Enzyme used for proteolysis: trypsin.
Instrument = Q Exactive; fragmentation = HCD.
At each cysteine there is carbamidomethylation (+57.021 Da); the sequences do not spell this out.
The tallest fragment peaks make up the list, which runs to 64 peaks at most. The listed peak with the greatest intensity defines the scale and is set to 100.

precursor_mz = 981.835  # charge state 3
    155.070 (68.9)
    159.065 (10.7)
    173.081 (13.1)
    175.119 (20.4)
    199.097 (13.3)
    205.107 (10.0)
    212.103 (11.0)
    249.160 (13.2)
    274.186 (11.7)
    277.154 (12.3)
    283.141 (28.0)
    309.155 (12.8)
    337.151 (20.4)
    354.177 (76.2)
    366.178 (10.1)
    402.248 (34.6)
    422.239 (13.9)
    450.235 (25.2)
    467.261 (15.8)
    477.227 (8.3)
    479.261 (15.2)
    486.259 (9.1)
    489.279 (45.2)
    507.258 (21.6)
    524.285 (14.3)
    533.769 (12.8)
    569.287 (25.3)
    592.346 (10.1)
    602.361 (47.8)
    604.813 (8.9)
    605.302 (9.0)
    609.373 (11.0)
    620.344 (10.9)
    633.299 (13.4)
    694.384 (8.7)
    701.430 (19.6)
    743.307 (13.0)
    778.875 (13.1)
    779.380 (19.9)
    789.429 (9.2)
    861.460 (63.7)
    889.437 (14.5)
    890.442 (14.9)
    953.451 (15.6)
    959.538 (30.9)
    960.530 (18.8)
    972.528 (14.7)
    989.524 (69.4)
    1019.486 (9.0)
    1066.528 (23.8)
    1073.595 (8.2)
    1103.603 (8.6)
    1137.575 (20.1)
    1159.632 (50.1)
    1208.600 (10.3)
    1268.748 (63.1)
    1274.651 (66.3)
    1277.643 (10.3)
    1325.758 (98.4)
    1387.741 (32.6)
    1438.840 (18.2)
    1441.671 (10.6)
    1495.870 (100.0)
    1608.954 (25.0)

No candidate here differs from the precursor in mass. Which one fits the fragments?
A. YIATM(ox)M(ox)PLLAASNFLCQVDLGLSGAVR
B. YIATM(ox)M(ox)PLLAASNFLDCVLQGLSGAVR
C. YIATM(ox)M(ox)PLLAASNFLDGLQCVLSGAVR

C, which is YIATM(ox)M(ox)PLLAASNFLDGLQCVLSGAVR. b and y ion matches: 14 for A, 15 for B and 18 for C.

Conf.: 99%
Fragment assignments: 175.119 y1 | 274.186 y2 | 402.248 y4 | 489.279 y5 | 602.361 y6 | 701.430 y7 | 861.460 y8 | 989.524 y9 | 1159.632 y11 | 1274.651 y12 | 1387.741 y13 | 694.384 y13^2 | 277.154 b2 | 743.307 b6 | 953.451 b8 | 1066.528 b9 | 1137.575 b10 | 1208.600 b11 | 486.259 y9-H2O^2 | 1277.643 b12-H2O | 249.160 a2